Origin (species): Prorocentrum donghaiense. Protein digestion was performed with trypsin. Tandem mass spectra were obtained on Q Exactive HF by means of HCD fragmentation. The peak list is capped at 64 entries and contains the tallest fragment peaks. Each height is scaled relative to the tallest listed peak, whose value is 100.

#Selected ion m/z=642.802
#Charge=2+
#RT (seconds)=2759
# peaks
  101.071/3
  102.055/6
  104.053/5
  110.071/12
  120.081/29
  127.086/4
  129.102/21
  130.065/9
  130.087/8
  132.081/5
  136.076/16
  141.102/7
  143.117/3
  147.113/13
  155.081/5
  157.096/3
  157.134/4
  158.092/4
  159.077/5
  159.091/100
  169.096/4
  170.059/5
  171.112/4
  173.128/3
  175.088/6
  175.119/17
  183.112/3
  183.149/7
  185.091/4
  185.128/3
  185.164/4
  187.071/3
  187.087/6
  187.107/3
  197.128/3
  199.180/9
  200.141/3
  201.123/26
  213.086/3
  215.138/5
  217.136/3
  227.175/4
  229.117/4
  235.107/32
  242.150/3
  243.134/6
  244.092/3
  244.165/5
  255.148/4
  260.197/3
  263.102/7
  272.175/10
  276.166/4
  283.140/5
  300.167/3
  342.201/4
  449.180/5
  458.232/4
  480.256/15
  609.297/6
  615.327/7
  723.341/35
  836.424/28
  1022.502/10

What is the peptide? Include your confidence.
DFWLNEGFTR
Posterior probability: 99%

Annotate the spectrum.
159.091 -> imm W; 723.341 -> y6; 235.107 -> a2; 120.081 -> imm F; 836.424 -> y7; 175.119 -> y1; 480.256 -> y4; 272.175 -> int WL-CO; 1022.502 -> y8; 263.102 -> b2; 609.297 -> y5; 102.055 -> imm E; 449.180 -> b3; 159.077 -> int EG-CO; 276.166 -> y2; 158.092 -> y1-NH3; 187.071 -> int EG; 244.092 -> int NE; 300.167 -> int WL

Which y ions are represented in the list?
y1, y2, y4, y5, y6, y7 and y8.

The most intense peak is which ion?
You are looking at imm W at m/z 159.091, which corresponds to the immonium ion of tryptophan.